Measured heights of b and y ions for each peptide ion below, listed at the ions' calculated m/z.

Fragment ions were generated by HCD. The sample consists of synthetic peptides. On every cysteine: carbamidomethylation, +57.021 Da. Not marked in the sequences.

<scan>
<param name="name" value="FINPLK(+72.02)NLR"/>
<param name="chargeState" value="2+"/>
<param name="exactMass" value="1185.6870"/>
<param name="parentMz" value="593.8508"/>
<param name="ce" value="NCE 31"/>
<mz>175.119 261.160 288.203 358.227 375.203 393.231 402.246 406.753 450.253 463.775 472.255 602.362 715.446 785.456 812.499 926.542 1039.626</mz>
<intensity>39 52 13 9 17 1 12 34 2 15 3 22 12 1 100 92 1</intensity>
<label>"y1" "b2" "y2" "y5(2+)" "b3" "b6(2+)" "y3" "y6(2+)" "b7(2+)" "y7(2+)" "b4" "y4" "y5" "b6" "y6" "y7" "y8"</label>
</scan>

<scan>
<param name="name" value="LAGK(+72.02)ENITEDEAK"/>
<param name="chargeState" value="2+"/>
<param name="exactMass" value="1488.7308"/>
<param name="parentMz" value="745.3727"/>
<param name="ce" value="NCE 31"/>
<mz>147.113 185.128 218.150 242.150 347.193 403.201 442.266 450.245 460.222 462.219 571.309 572.280 591.262 624.801 636.801 653.312 685.352 688.831 692.310 798.436 805.394 899.483 919.437 1048.479 1143.553 1248.595 1272.595 1305.617 1376.654</mz>
<intensity>30 50 34 9 25 1 19 1 3 25 11 10 23 14 2 5 12 7 94 5 26 2 76 100 1 7 1 39 15</intensity>
<label>"y1" "b2" "y2" "b3" "y3" "y7(2+)" "b4" "b8(2+)" "y8(2+)" "y4" "b5" "b10(2+)" "y5" "y10(2+)" "b11(2+)" "y11(2+)" "b6" "y12(2+)" "y6" "b7" "y7" "b8" "y8" "y9" "b10" "y10" "b11" "y11" "y12"</label>
</scan>

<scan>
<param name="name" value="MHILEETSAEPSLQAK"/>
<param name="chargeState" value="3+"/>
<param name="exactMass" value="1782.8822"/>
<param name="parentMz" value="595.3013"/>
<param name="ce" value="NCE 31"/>
<mz>147.113 218.150 269.107 273.666 322.192 346.208 377.184 382.191 427.707 459.293 495.275 546.325 571.263 624.317 643.377 753.360 758.399 772.420 843.457 854.408 941.440 1012.477 1141.519 1289.622</mz>
<intensity>63 33 14 1 37 7 4 34 2 3 9 27 1 15 100 18 6 11 5 11 9 1 3 1</intensity>
<label>"y1" "y2" "b2" "y5(2+)" "y6(2+)" "y3" "b6(2+)" "b3" "b7(2+)" "y4" "b4" "y5" "b10(2+)" "b5" "y6" "b6" "y14(2+)" "y7" "y8" "b7" "b8" "b9" "b10" "y12"</label>
</scan>

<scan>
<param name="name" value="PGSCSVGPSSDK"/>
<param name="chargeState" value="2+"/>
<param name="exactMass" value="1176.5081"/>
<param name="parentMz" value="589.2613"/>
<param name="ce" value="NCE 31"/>
<mz>147.113 155.081 242.114 262.140 349.172 402.144 436.204 468.708 489.176 533.257 590.278 645.266 689.346 742.319 776.378 829.351 916.383 936.409 1023.441 1031.410 1080.463</mz>
<intensity>30 28 14 11 9 8 4 1 6 17 100 3 12 1 15 2 1 11 15 5 35</intensity>
<label>"y1" "b2" "b3" "y2" "y3" "b4" "y4" "y9(2+)" "b5" "y5" "y6" "b7" "y7" "b8" "y8" "b9" "b10" "y9" "y10" "b11" "y11"</label>
</scan>

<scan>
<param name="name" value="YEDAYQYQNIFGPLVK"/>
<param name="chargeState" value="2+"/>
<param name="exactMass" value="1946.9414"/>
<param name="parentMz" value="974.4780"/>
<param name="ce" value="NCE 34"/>
<mz>147.113 246.181 293.113 359.265 408.140 456.318 479.177 513.340 642.241 660.408 770.299 773.492 887.535 933.362 1015.594 1178.657 1306.715 1469.779 1540.816 1655.843</mz>
<intensity>15 30 49 5 100 64 33 86 8 73 6 19 36 3 28 63 26 15 4 5</intensity>
<label>"y1" "y2" "b2" "y3" "b3" "y4" "b4" "y5" "b5" "y6" "b6" "y7" "y8" "b7" "y9" "y10" "y11" "y12" "y13" "y14"</label>
</scan>

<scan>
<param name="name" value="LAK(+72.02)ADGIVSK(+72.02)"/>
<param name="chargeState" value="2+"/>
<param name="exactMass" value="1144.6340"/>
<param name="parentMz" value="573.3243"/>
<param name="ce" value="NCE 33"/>
<mz>185.128 219.134 306.166 385.245 405.234 456.282 571.309 628.330 741.414 840.483</mz>
<intensity>4 64 100 21 7 4 4 13 10 2</intensity>
<label>"b2" "y1" "y2" "b3" "y3" "b4" "b5" "b6" "b7" "b8"</label>
</scan>